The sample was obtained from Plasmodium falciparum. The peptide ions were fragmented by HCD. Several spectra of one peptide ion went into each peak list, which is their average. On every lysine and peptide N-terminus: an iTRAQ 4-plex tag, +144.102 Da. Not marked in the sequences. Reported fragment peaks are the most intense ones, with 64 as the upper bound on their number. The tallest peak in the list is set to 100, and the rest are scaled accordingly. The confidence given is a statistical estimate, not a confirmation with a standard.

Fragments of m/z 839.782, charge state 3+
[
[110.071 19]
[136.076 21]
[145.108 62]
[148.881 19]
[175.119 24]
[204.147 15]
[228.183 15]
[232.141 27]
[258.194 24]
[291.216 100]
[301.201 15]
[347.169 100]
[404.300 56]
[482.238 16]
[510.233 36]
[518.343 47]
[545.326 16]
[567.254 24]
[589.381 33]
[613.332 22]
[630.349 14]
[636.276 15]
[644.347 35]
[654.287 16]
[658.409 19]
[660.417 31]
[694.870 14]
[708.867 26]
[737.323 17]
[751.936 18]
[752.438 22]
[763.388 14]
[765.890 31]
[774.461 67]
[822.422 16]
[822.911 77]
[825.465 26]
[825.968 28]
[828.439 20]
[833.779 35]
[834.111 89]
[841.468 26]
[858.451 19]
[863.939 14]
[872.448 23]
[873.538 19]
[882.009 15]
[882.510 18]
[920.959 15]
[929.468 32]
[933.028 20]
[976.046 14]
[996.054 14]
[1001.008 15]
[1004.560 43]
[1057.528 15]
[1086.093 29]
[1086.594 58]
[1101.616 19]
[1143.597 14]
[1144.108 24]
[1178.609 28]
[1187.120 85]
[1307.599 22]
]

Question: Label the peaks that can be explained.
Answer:
- immonium Y, 136.076
- tag ion, 145.108
- a1+, 204.147
- b1+, 232.141
- y1+, 291.216
- b2+, 347.169
- y2+, 404.300
- a3+, 482.238
- b3+, 510.233
- y3+, 518.343
- b4+, 567.254
- y4+, 589.381
- b5-H2O+, 636.276
- b9++, 644.347
- b5+, 654.287
- y5+, 660.417
- b10++, 708.867
- b6-H2O+, 737.323
- y11++, 751.936
- y11++ isotope, 752.438
- b11++, 765.890
- y6+, 774.461
- b12++, 822.911
- y12++, 825.465
- y12++ isotope, 825.968
- precursor-H2O+++, 833.779
- precursor-NH3+++, 834.111
- b13-NH3++, 863.939
- b13++, 872.448
- y7+, 873.538
- y13++, 882.009
- y13++ isotope, 882.510
- b14-NH3++, 920.959
- b14++, 929.468
- y15++, 976.046
- y16-NH3++, 996.054
- y16++, 1004.560
- b17++, 1057.528
- y17++, 1086.093
- y17++ isotope, 1086.594
- y9+, 1101.616
- y18++, 1143.597
- y18++ isotope, 1144.108

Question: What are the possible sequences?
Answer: {"SDYGSTLFKENNVNAANLK": "very strong"}

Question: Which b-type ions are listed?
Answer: b1, b2, b3, b4, b5, b9, b10, b11, b12, b13, b14 and b17.

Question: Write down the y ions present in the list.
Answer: y1, y2, y3, y4, y5, y6, y7, y9, y11, y12, y13, y15, y16, y17 and y18.

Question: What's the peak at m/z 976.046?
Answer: The peak at m/z 976.046 comes from y15++, that is, the last 15 residues (STLFKENNVNAANLK), charge 2+.